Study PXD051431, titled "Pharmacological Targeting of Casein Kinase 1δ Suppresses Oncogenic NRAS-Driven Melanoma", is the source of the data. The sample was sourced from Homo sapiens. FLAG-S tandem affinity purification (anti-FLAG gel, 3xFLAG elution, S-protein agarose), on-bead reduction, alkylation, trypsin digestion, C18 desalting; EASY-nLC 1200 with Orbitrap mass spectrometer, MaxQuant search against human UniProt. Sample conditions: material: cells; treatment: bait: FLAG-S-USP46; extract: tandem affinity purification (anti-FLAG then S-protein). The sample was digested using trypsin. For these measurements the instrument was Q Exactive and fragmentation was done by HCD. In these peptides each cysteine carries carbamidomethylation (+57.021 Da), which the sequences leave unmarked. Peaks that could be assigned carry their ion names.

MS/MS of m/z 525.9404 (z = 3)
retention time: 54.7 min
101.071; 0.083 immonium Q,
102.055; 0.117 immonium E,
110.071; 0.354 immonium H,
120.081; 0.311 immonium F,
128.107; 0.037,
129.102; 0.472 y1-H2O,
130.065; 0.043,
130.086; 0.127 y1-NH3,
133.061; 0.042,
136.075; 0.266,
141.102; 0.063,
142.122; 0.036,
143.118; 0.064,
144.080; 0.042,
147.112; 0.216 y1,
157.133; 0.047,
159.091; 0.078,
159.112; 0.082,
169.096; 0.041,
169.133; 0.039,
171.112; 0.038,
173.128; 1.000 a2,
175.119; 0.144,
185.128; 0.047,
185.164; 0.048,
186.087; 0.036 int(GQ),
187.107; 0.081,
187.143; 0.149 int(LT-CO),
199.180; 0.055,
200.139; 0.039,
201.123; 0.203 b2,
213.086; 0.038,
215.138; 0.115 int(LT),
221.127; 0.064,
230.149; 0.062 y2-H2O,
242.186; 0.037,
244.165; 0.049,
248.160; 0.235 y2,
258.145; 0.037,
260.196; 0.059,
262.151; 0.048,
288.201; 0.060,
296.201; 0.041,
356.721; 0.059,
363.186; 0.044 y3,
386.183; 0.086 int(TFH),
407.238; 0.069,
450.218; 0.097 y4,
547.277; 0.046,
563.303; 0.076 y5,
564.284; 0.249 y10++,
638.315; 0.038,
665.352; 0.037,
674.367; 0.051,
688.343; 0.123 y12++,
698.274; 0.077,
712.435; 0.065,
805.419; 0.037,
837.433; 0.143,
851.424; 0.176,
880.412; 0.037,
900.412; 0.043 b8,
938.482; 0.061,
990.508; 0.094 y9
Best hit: SLTFHGQELLSDTK
Certainty: 0.99
Molecular formula: C69H110N18O24
Mass error: +3.4 ppm
Matched intensity: 62%
Cleavages seen: 9 of 13
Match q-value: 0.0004
Protein match: ATP-binding cassette sub-family F member 2 (ABCF2, Q9UG63)